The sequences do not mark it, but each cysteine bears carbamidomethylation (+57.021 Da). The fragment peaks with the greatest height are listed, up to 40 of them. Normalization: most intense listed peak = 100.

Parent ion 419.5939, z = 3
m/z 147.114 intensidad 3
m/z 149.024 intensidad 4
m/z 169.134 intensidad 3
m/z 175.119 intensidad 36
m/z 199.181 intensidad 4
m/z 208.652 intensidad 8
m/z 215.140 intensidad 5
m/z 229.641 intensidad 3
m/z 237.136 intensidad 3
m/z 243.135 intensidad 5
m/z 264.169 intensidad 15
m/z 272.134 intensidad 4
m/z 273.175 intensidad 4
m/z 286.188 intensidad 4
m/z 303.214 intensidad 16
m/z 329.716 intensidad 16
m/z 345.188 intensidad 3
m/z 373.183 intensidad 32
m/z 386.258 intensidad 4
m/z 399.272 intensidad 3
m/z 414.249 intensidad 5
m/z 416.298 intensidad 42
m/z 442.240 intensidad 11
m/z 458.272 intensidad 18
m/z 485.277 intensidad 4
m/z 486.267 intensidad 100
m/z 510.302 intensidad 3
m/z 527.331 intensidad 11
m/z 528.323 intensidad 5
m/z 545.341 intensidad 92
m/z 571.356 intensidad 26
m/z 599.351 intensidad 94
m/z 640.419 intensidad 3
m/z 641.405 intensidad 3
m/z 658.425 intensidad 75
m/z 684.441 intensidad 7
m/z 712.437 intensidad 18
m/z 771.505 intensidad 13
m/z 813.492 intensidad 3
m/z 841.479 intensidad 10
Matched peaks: y1 +R (175.12), y2 +K (303.21), y3 +I (416.30), y3 2+ (208.65), y4 +E (545.34), y4 2+ (273.18), y5 +L (658.43), y5 2+ (329.72), y6 +L (771.51), y6 2+ (386.26), y2-NH3 (286.19), y3-NH3 (399.27), y4-H2O (527.33), y4-H2O 2+ (264.17), y5-H2O (640.42), y5-NH3 (641.41), int. EL-CO (215.14), int. EL (243.14)
Best match: LKN(+0.98)ELLEIKR
Estimated probability: 60%
Also possible: LKNELLEIKR via the M+1 peak (25%); anything else (15%)
Precursor neutral mass: 1255.760 Da

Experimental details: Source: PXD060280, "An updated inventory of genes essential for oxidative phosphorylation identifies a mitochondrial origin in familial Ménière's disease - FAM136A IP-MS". Sample organism: Homo sapiens. For digestion, trypsin was used. The measurements used Orbitrap Exploris 480 as the mass spectrometer and HCD for fragmentation.